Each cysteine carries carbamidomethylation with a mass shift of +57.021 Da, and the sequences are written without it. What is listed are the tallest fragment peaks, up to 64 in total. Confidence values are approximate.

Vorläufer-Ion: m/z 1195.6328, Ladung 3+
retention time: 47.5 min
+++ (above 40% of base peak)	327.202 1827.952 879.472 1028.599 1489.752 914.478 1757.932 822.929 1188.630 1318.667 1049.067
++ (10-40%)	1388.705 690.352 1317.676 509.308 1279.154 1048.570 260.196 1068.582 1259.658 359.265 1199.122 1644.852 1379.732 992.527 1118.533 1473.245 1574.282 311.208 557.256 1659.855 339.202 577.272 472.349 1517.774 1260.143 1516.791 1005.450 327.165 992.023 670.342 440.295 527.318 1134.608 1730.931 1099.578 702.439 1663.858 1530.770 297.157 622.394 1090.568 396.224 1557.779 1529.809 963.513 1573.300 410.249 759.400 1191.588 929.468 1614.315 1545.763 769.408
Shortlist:
1. VINLSLGFSHPVDHQLPAGITAECPTQTEIVLK 99%
Molecular formula: C160H258N42O49S
Error: +1.6 ppm
Matched intensity: 78%
Bond coverage: 20 of 32
Neutral mass: 3583.877 Da
Peptide ends: one end was not made by the enzyme
Explained peaks: b3 = 327.202, y17 = 1827.952, b16²⁺ = 879.472, y9 = 1028.599, y13 = 1489.752, y17²⁺ = 914.478, b16 = 1757.932, b15²⁺ = 822.929, y10 = 1188.630, b25-H2O²⁺ = 1318.667, b20²⁺+i = 1049.067, y12 = 1388.705, int(PVDHQL) = 690.352, y11 = 1317.676, b5-H2O = 509.308, b24²⁺ = 1279.154, b20²⁺ = 1048.570, y2 = 260.196, b10 = 1068.582, y3 = 359.265, b23²⁺ = 1199.122, b15 = 1644.852, b13 = 1379.732, b19²⁺+i = 992.527, y27²⁺ = 1473.245, int(PTQTE) = 557.256, y15 = 1659.855, int(QLP) = 339.202, int(PVDHQ) = 577.272, y4 = 472.349, b14 = 1516.791, int(PTQ) = 327.165, b19²⁺ = 992.023, int(PTQTEI) = 670.342, b5 = 527.318, b22²⁺ = 1134.608, y6 = 702.439, b6-H2O = 622.394, b21-NH3²⁺ = 1090.568, b18²⁺ = 963.513, y29²⁺ = 1573.300

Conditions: The sample: method: data-dependent acquisition. Proteolysis: trypsin. The spectra were recorded with HCD fragmentation.